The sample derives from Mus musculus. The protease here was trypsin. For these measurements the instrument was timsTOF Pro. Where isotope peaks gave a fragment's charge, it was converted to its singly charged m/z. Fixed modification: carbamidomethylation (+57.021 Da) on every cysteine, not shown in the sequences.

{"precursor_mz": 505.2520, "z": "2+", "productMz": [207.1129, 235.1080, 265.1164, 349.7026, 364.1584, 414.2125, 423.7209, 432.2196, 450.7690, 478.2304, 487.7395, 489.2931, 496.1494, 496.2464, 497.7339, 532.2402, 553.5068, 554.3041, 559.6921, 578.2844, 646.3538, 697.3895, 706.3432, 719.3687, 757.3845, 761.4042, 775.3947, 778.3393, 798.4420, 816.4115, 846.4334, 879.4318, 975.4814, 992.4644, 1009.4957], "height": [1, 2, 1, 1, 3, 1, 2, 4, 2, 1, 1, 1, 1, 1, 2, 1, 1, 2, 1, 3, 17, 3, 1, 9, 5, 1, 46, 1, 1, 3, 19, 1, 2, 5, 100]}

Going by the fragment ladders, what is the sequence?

With m/z 505.2520 and charge 2+, the precursor has a neutral mass of 1008.489 Da.

y ions: C-terminus first, starting mass water plus a proton (19.018):
y? 432.2196: +413.2018 = unidentified residues
y? 646.3538: +214.1342 = perhaps L/I + T (order unknown)
y? 775.3947: +129.0409 = E
y? 846.4334: +71.0387 = A
Last y ion to MH+: 163.06 = Y

The b ions, taken from the N-terminus, build up from a proton (1.007):
b2 235.1080: +234.1007 = perhaps A + Y, or F + S, or H + P (order unknown)
b? 578.2844: +343.1764 = unidentified residues
b? 706.3432: +128.0588 = Q
Last b ion to MH+ minus water: 285.14 = perhaps E + R, or V + W (order unknown)

The steps fix YAE[gap 214.1342]Q[gap 285.14], where a mass stands for residues that they leave open.

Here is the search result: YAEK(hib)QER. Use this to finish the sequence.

The gap of 214.1342 is K(hib), calculated 214.132.
The gap of 285.14 is ER, calculated 285.144.
The whole peptide comes to 1008.488 Da, against 1008.489 measured.

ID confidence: highly likely, 90%
Peaks accounted for:
207.1129	a2+
235.1080	b2+
414.2125	y3-H2O+
423.7209	y6++
432.2196	y3+
496.2464	precursor-H2O++
578.2844	b4+
646.3538	y4+
706.3432	b5+
757.3845	y5-H2O+
775.3947	y5+
846.4334	y6+
1009.4957	precursor+